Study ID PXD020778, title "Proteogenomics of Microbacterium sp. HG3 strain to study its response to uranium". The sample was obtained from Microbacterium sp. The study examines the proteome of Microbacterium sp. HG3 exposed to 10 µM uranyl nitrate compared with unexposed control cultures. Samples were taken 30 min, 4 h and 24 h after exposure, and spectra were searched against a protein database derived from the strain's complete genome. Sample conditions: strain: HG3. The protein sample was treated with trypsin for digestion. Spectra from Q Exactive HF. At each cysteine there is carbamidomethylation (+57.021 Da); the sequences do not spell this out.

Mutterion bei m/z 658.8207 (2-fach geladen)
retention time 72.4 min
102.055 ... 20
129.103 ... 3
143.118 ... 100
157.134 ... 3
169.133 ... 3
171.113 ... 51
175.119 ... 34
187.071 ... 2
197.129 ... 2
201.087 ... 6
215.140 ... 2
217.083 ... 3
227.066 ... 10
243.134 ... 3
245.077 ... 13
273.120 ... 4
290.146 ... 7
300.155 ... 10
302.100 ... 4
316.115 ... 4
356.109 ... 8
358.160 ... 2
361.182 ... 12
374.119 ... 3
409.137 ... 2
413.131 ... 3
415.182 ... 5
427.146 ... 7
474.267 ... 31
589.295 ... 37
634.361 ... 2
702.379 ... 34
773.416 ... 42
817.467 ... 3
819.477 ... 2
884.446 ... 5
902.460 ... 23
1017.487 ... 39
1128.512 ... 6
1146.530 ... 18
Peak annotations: 175.119 y1, 290.146 y2, 361.182 y3, 474.267 y4, 589.295 y5, 702.379 y6, 773.416 y7, 902.460 y8, 1017.487 y9, 1146.530 y10, 171.113 b2, 300.155 b3, 415.182 b4, 273.120 y2-NH3, 884.446 y8-H2O, 1128.512 y10-H2O, 143.118 a2, 187.071 AD internal, 201.087 EA internal, 215.140 LE-CO internal, 217.083 ED-CO internal, 227.066 ED-H2O internal, 243.134 LE internal, 245.077 ED internal, 316.115 DEA internal, 356.109 EDE-H2O internal, 358.160 LED internal, 374.119 EDE internal, 102.055 imm. E
Potential peptides:
#1 GLEDEALDLADR: near certain
Modified residues: none
Formula: C54H89N15O23
Theoretical neutral mass: 1315.6256 Da
Mass error: +1.0 ppm
Neutral mass: 1315.627 Da